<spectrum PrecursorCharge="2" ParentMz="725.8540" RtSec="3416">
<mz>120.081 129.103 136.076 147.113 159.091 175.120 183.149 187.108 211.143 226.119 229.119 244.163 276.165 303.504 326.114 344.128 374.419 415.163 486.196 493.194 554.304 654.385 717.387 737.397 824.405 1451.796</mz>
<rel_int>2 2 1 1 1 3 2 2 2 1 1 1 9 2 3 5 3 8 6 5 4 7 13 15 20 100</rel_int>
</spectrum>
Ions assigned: [(120.081, "Imm-F"), (175.120, "y1"), (276.165, "y2"), (326.114, "b3-H2O"), (344.128, "b3"), (415.163, "b4"), (486.196, "b5"), (554.304, "y10++"), (737.397, "y6"), (824.405, "b8-H2O")]
Sequence: C[Pyro-carbamidomethyl]TVAALDKFADTR
P(correct): 0.70
Alternatives: none of these - 0.30

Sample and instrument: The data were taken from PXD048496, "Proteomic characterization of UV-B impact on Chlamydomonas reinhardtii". The sample was sourced from Chlamydomonas reinhardtii. Sample details: material: cells, membrane-enriched pellet; treatment: UV-B; time: 16 h; medium: High Salt Medium. Cleaved with trypsin. The mass spectrometer was Q Exactive HF.